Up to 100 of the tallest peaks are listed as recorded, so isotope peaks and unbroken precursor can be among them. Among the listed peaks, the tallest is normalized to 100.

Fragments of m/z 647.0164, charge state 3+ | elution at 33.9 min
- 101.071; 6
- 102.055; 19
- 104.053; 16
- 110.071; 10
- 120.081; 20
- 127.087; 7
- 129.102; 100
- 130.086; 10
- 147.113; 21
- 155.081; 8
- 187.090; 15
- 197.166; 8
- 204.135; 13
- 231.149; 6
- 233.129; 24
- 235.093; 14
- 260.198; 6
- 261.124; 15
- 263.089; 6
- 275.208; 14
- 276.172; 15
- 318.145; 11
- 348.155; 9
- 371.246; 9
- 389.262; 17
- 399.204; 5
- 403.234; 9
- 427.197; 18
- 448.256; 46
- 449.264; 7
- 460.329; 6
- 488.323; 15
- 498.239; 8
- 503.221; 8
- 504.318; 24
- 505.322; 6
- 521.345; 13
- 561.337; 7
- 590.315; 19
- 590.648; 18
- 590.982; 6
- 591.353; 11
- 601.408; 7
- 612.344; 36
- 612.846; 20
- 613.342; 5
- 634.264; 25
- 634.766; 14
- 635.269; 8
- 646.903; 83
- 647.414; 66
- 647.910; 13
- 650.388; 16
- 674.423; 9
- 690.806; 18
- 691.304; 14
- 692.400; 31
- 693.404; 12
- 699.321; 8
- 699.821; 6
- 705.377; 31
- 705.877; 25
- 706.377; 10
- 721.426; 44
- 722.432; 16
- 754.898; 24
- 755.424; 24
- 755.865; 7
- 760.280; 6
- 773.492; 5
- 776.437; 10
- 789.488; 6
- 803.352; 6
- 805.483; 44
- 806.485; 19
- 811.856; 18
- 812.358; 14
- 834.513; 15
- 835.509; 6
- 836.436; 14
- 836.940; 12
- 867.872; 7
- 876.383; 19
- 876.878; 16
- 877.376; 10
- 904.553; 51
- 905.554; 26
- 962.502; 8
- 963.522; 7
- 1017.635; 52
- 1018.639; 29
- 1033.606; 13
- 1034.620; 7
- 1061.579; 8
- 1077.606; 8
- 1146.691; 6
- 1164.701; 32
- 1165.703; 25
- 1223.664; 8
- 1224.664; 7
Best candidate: LGPYVGEPTDHVIIPFGK (99%)
Modified residues: none
Formula: C92H139N21O25
Theoretical neutral mass: 1938.0251 Da
Precursor mass error: +1.2 ppm
Share of listed intensity explained: 29%
Bond coverage: 11 of 17
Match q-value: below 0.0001
From protein: Putative GAF sensor protein (Celly_0774, F0RCC9)
Organism: Cellulophaga lytica
Observed mass: 1938.027 Da
Residues whose order the peaks leave open: L1-G2, G6-E7, P8-H11, P15-F16
Ions assigned:
ion	m/z
y1	147.113
y2	204.135
y4	448.256
y5	561.337
y6	674.423
y7	773.492
y11	1223.664
y11 2+	612.344
y13 2+	705.377
y14 2+	754.898
y15 2+	836.436
y16 3+	590.315
y1-H2O	129.102
y1-NH3	130.086
immonium E	102.055
immonium H	110.071
immonium F	120.081
y4 13C	449.264
y16 3+ 13C	590.648
y16 3+ 13C2	590.982
y11 2+ 13C	612.846
y11 2+ 13C2	613.342
y13 2+ 13C	705.877
y13 2+ 13C2	706.377
y15 2+ 13C	836.940
y11 13C	1224.664
Another precursor seems to contribute: MMSGHTDLHEQLQNELAEFVKK, 4+, precursor 647.07. Ions: b2 263.089, y2 275.208, y4 521.345, y5 650.388, y6 721.426, b7 760.280, y7 834.513

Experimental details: Organisms in this study: Cellulophaga lytica and Pseudosulfitobacter pseudonitzschiae. Enzymatic digestion was performed using trypsin. Instrument and fragmentation method: Orbitrap Exploris 480, HCD.